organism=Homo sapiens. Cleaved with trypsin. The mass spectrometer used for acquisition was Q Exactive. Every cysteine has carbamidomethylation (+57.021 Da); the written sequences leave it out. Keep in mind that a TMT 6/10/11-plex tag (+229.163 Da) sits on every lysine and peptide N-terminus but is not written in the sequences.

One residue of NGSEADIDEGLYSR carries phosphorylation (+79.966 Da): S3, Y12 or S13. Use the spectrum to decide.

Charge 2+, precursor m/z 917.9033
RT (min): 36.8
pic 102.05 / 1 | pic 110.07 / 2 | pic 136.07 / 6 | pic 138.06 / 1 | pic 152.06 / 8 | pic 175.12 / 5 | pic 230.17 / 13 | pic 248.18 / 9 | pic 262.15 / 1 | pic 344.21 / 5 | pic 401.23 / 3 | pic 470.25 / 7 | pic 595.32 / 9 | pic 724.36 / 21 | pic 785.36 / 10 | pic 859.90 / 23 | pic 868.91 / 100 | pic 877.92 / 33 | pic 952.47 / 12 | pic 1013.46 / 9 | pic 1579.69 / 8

Assigned site S3: NGS[Phospho]EADIDEGLYSR. The evidence from y5 at 595.32, y6 at 724.36 and y8 at 952.47 fits S3 and not Y12. Ion(s) y5 at 595.32, y6 at 724.36 and y8 at 952.47: match for S3, no match for S13.

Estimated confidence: 0.99
Assignments: p-H3PO4++ at 868.91; y6 at 724.36; cleaved tag at 230.17; y8 at 952.47; b6-H3PO4 at 785.36; y5 at 595.32; b8-H3PO4 at 1013.46; b3-H3PO4 at 470.25; b1 at 344.21; y1 at 175.12; b2 at 401.23; y2 at 262.15; Imm-E at 102.05